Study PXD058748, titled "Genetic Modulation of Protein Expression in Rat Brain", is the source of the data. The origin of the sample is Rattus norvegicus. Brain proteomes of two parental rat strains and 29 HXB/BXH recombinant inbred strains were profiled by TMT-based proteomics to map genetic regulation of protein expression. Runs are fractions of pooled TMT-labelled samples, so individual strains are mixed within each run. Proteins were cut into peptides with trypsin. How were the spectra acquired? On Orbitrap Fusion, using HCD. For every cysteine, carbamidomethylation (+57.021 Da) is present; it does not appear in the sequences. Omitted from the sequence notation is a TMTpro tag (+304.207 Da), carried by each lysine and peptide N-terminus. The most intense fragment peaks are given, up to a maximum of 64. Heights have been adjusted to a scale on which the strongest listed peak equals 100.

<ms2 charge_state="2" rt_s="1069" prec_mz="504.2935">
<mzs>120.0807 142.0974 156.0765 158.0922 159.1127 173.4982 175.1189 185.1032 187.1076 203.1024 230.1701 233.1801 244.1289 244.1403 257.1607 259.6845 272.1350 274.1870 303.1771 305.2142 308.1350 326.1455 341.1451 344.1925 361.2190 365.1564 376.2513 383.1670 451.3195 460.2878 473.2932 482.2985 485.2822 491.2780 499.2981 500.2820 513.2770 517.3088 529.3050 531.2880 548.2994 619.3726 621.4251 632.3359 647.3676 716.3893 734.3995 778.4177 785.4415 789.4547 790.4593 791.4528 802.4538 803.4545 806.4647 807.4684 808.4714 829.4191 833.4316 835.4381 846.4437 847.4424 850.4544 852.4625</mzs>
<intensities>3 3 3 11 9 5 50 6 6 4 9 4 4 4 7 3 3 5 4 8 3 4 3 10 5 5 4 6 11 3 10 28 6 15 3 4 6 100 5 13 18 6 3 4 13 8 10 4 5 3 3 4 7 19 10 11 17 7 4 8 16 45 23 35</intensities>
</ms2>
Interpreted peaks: 175.1189: y1+, 274.1870: y2+, 361.2190: y3+, 460.2878: y4+, 517.3088: y5+, 632.3359: y6+, 376.2513: b1+, 491.2780: b2+, 548.2994: b3+, 647.3676: b4+, 734.3995: b5+, 158.0922: y1-NH3+, 257.1607: y2-NH3+, 344.1925: y3-NH3+, 499.2981: y5-H2O+, 500.2820: y5-NH3+, 716.3893: b5-H2O+, 619.3726: a4+, 244.1289: int(GVS), 305.2142: cleaved tag
Candidate sequences:
1. ADGVSVR 0.99
Formula: C36[13C]7H75N11[15N]2O14
Precursor mass error: -0.7 ppm
Cleavages seen: 6 of 6
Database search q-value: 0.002
Order not fixed by the main ion series: none